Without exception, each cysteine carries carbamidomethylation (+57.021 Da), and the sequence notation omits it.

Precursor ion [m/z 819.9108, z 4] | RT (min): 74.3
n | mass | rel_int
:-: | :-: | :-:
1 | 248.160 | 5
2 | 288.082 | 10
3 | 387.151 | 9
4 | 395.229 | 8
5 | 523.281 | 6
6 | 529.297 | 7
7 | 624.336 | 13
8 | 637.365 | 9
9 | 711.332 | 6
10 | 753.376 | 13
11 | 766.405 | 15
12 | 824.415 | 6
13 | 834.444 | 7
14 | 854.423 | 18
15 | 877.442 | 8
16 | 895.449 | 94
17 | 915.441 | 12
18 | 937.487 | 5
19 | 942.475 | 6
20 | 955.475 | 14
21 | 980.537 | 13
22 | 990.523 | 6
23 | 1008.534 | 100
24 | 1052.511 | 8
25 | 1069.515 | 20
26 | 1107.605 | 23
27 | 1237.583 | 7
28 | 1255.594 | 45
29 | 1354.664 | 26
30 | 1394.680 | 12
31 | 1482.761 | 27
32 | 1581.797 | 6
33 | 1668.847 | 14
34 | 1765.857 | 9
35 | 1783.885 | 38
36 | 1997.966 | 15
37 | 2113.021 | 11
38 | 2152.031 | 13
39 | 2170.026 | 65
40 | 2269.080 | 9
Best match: ALTTHLEELVGDDVDSVKVWNTTETQFTK [99%]
Mods: none
Theoretical neutral mass: 3275.6198 Da
Bonds covered: 21 of 28
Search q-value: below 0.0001
Organism: Sordaria macrospora
Precursor neutral mass: 3275.614 Da
Residues whose order the peaks leave open: A1-L6, S16-V17, T28-K29
Annotated peaks: y2 (248.16); internal GDD (288.08); internal VGDD (387.15); y3 (395.23); y4 (523.28); y5 (624.34); b6 (637.37); y6 (753.38); b7 (766.41); y7 (854.42); b8-H2O (877.44); b8 (895.45); y8 (955.48); a9 (980.54); b9-H2O (990.52); b9 (1008.53); y9 (1069.52); b10 (1107.61); y10-H2O (1237.58); y10 (1255.59); y11 (1354.66); b13 (1394.68); y12 (1482.76); y14 (1668.85); y15-H2O (1765.86); y15 (1783.89); y17 (1997.97); y18 (2113.02); y19-H2O (2152.03); y19 (2170.03); y20 (2269.08)

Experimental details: Material from Sordaria macrospora was analysed. Proteogenomics study refining the genome annotation of the model fungus Sordaria macrospora by combining database searches, six-frame translation and de novo peptide sequencing. Wild-type mycelium was grown in different media (BMM, CM, SWG) and for different times (2 to 7 days) to cover developmental and physiological states, including detection of A-to-I RNA editing events. Conditions of this sample: strain: R19027 (wild type); genotype: wild type; genome: PRJNA391581; material: mycelium; time: 7 days; medium: BMM liquid medium; method: trypsin digestion, pH 8. The sample was digested using trypsin.